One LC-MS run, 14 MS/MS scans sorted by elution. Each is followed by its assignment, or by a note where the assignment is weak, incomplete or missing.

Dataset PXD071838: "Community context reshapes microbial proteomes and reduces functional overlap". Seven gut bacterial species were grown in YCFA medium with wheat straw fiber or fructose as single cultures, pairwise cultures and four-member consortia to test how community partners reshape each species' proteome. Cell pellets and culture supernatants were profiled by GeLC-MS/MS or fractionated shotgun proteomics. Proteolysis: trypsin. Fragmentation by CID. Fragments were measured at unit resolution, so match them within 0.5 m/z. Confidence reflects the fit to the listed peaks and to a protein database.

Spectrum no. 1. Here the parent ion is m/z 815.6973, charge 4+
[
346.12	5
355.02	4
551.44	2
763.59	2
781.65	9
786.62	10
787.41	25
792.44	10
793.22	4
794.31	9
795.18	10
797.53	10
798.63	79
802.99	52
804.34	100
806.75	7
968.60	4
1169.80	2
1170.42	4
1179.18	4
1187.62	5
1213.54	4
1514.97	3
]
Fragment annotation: none
Interpretation: not identified

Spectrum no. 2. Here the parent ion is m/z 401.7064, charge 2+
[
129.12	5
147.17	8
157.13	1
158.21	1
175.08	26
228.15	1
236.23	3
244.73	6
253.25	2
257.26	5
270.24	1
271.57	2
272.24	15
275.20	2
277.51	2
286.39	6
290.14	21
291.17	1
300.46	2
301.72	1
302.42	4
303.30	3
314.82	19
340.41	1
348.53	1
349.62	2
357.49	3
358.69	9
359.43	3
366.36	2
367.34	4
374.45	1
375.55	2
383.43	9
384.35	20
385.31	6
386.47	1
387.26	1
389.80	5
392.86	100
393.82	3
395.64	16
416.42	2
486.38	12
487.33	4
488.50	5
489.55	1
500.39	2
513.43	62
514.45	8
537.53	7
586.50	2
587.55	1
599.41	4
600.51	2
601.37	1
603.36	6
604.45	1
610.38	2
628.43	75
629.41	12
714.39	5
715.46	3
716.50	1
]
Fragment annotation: parent-H2O(2+) 392.86; y5 628.43; y4 513.43; b2 or y1 175.08; b3 290.14; y5(2+) 314.82; b3-H2O 272.24; y5+i 629.41; y6(2+) 358.69; a2 147.17; y4+i 514.45; y4(2+) 257.26; b5 500.39
Interpretation: SSDPIQR
Confidence: 90%
Also possible: none close
Elemental formula: C32H55N11O13; Protein's organism: Butyrivibrio fibrisolvens

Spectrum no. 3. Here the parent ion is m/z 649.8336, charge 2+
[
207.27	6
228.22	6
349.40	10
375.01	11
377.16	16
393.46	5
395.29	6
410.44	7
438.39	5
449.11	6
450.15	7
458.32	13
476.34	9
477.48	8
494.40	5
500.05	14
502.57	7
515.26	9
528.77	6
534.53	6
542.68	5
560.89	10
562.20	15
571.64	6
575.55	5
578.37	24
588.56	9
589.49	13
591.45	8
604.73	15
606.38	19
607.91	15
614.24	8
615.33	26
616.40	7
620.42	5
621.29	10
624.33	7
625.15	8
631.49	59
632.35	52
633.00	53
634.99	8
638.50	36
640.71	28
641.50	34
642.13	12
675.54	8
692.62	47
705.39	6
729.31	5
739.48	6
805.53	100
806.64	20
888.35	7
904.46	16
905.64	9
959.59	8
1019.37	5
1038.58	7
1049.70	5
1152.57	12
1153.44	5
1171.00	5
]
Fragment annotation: y7 805.53; y6 692.62; parent-H2O(2+) 640.71; y5 578.37; y7+i 806.64; y11(2+) 606.38; y8 904.46; b4-H2O 377.16; b11 1152.57; b5-H2O 476.34; y8+i 905.64; b4 395.29; y9(2+) 534.53; b11+i 1153.44; b5 494.40; y9-H2O 1049.70
Interpretation: SGSYVLNSTKDK
Confidence: 98%
Also possible: none close
Elemental formula: C55H91N15O21; Protein's organism: Butyrivibrio fibrisolvens

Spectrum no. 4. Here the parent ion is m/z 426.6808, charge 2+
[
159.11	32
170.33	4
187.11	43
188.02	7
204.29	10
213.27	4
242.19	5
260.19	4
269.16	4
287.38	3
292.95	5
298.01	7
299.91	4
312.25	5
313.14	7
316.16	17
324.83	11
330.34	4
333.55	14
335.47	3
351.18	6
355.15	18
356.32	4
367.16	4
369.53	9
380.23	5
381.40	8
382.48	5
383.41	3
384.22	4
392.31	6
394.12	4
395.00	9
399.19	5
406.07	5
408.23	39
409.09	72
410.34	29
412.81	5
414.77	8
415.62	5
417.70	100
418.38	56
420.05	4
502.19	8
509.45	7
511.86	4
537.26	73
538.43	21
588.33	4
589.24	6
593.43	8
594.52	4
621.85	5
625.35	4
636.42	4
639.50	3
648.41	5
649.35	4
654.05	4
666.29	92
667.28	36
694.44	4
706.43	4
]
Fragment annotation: parent-H2O(2+) 417.70; y5 666.29; y4 537.26; b2 187.11; y5+i 667.28; y4+i 538.43; b3 316.16; y5(2+) 333.55; y5-H2O(2+) 324.83; y2 204.29; y6(2+) 369.53; b4 502.19; y3 351.18
Interpretation: DAEWM(+15.99)GK
Confidence: 90%
Also possible: none close
Elemental formula: C36H53N9O13S

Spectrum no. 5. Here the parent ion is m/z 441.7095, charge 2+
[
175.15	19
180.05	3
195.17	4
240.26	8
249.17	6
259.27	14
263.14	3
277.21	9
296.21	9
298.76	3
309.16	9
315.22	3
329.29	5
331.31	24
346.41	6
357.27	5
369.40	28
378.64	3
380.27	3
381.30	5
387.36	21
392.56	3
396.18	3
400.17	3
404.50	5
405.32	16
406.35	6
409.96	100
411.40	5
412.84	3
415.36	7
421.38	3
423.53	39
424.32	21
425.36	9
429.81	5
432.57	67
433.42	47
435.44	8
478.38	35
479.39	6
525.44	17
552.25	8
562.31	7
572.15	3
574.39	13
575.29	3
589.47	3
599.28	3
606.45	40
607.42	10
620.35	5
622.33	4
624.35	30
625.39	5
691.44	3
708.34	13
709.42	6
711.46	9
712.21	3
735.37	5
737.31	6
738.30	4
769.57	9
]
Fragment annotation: parent-H2O(2+) 432.57; y5 606.45; y4 478.38; y3 331.31; b3-H2O 387.36; y1 175.15; b3 405.32; b2-H2O 259.27; b6 708.34; y5+i 607.42; b2 277.21; b4 552.25; b6+i 709.42; y4+i 479.39; a2 249.17; b3+i 406.35; b6-NH3 691.44; y5-NH3 589.47
Interpretation: M(+15.99)EQFGVR
Confidence: 70%
Also possible: none close

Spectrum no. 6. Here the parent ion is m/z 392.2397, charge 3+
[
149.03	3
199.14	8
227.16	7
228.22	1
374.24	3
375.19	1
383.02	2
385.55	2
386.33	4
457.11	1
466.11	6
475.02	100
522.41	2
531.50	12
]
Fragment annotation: y9(2+) 475.02; y10(2+) 531.50; a2 199.14; b2 227.16
Interpretation: LLGTTAETIKK
Confidence: 60%
Also possible: LIGTTAETIKK (20%)

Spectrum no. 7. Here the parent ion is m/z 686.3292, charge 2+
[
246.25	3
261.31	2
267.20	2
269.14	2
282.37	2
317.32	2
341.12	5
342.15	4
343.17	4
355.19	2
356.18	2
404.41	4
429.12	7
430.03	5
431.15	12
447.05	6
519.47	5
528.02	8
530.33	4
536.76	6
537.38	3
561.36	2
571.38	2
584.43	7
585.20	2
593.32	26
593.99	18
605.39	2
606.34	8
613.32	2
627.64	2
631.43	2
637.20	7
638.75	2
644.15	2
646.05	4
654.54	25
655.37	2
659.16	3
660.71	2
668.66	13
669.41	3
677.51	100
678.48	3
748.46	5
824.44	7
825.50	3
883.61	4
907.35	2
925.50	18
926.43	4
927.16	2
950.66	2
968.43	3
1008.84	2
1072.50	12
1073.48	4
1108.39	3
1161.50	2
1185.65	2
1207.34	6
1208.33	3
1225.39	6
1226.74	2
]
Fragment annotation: y11(2+) 593.32; y9 925.50; y10 1072.50; y6 606.34; y8 824.44; y10(2+) 536.76; b7-H2O 748.46; y5 519.47; b5-H2O 530.33; y4 404.41; y9+i 926.43; y10+i 1073.48; b11-H2O 1108.39; b9 968.43; y2 246.25; y3 317.32
Interpretation: VSIM(+15.99)TM(+15.99)ASDSAVK
Confidence: 99%
Also possible: none close
Elemental formula: C55H98N14O22S2; Protein's organism: Butyrivibrio fibrisolvens

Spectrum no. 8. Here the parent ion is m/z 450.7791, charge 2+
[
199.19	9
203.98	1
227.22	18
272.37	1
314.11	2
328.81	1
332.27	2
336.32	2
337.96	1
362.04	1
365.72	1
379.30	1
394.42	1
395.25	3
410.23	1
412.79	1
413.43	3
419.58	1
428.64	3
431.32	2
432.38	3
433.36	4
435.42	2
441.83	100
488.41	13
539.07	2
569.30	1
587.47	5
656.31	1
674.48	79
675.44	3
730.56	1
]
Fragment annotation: parent-H2O(2+) 441.83; y7 674.48; b2 227.22; y5 488.41; a2 199.19; y6 587.47; b4-H2O 395.25; b4 413.43; y7+i 675.44; y4 431.32; y3 332.27
Interpretation: ILSVGVNAK
Confidence: 95%
Also possible: none close
Elemental formula: C40H73N11O12; Protein's organism: Butyrivibrio fibrisolvens

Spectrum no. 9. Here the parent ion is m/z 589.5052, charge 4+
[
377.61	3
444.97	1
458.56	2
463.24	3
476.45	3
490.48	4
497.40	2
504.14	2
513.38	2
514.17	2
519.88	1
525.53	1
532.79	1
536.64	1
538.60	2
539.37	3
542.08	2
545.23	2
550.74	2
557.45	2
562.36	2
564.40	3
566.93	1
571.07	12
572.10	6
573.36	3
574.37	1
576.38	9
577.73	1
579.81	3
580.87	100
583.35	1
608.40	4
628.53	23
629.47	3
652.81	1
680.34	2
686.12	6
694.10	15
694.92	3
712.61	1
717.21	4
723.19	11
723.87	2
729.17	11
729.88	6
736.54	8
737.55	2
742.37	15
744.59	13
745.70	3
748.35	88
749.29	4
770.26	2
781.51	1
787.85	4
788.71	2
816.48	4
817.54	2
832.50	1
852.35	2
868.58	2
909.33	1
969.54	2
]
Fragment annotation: y19(3+) 748.35; y9(2+) 628.53; y19-H2O(3+) or y19-NH3(3+) 742.37; y10(2+) 694.10; y11(2+) 744.59; y18(3+) 729.17; y18-H2O(3+) 723.19; y12(2+) 787.85; b12(2+) 608.40
Interpretation: IGETHDGASTMDFM(+15.99)EQERER
Confidence: 95%
Also possible: none close
Elemental formula: C94H147N29O38S2; Protein's organism: Butyrivibrio fibrisolvens

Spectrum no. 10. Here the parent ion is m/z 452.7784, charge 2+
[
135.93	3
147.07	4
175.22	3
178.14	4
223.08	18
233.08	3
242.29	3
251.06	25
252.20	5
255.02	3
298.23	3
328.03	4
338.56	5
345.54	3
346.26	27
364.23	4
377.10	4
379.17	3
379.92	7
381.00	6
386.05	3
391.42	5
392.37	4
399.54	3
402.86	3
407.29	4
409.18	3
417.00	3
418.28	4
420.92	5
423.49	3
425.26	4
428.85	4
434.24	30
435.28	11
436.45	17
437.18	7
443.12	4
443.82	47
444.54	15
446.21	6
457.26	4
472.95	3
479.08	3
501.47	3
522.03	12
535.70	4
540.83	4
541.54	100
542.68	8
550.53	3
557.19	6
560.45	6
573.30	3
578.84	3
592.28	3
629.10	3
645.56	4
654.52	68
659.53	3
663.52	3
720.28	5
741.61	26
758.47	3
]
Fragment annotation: y5 541.54; y6 654.52; parent-H2O(2+) 443.82; b3-H2O 346.26; y7 741.61; b2 251.06; a2 or y4(2+) 223.08; y5+i 542.68; b5 560.45; b3 364.23; b6 659.53; b7 758.47
Interpretation: YSIPVVVK
Confidence: 95%
Also possible: none close
Elemental formula: C44H73N9O11; Protein's organism: Butyrivibrio fibrisolvens

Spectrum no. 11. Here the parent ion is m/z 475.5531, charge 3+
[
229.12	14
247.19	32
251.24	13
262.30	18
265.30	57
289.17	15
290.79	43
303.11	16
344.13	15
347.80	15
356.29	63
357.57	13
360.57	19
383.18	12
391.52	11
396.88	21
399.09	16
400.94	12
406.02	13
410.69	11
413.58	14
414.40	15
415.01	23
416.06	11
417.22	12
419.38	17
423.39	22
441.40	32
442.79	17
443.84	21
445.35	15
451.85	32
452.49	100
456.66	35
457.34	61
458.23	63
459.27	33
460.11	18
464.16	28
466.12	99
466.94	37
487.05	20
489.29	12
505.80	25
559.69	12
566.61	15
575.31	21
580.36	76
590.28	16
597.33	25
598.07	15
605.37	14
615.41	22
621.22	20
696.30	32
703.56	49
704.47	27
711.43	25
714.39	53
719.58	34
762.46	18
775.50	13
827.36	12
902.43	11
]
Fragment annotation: none
Interpretation: none found

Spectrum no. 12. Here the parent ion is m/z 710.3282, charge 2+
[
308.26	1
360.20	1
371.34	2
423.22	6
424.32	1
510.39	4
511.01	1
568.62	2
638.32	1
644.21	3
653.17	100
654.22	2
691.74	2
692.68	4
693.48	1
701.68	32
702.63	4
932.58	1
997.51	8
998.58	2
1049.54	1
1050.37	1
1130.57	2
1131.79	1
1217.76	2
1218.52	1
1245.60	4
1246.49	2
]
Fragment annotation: none
Interpretation: not identified

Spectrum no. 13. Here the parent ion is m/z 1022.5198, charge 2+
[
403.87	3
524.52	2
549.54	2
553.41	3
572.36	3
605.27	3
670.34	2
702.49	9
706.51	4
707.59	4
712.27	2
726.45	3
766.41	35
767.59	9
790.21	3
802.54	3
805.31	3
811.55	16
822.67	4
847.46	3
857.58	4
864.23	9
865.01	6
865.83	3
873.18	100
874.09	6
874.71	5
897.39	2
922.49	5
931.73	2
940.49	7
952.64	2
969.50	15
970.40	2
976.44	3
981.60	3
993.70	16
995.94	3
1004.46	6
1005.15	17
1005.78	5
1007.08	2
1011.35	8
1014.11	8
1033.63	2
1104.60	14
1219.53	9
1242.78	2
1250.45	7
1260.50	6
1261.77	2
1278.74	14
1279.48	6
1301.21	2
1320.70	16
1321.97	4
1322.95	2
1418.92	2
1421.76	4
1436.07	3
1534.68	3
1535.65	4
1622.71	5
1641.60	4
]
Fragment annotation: none
Interpretation: no peptide assigned

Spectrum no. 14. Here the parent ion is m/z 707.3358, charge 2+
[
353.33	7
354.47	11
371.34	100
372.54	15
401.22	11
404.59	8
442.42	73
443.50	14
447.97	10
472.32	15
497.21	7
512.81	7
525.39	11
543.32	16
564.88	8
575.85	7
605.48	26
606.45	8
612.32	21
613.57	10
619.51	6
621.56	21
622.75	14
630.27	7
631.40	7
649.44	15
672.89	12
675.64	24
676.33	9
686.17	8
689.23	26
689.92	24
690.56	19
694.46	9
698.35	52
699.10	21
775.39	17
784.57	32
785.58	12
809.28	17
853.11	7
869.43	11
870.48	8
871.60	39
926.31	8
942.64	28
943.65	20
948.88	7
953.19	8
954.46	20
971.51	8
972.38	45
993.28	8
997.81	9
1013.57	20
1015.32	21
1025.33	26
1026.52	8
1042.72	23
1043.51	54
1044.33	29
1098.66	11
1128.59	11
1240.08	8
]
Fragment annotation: none
Interpretation: unassigned